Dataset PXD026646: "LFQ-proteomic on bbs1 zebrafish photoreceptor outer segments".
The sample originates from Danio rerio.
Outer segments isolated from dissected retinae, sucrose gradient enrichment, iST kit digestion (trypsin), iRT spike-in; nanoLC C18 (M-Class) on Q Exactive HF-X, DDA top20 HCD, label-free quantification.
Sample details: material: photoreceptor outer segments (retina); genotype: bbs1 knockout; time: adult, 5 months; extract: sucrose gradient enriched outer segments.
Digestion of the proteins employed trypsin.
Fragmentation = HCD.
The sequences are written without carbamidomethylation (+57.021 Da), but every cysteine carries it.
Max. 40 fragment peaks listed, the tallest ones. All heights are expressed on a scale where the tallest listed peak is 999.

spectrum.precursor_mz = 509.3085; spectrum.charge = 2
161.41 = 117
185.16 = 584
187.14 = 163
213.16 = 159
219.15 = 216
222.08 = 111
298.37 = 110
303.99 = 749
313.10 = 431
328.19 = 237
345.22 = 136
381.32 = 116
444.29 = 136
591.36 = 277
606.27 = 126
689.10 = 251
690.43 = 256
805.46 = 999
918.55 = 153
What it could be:
* VLDVFVGLR	99%
Mods: none
Chemical formula: C48H80N12O12
Mass error: +0.6 ppm
Share of listed intensity explained: 55%
Bonds covered: 6 of 8
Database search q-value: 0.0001
What each peak is: 805.46 [y7], 185.16 [a2], 591.36 [y5], 690.43 [y6], 328.19 [b3], 213.16 [b2], 918.55 [y8], 345.22 [y3], 444.29 [y4]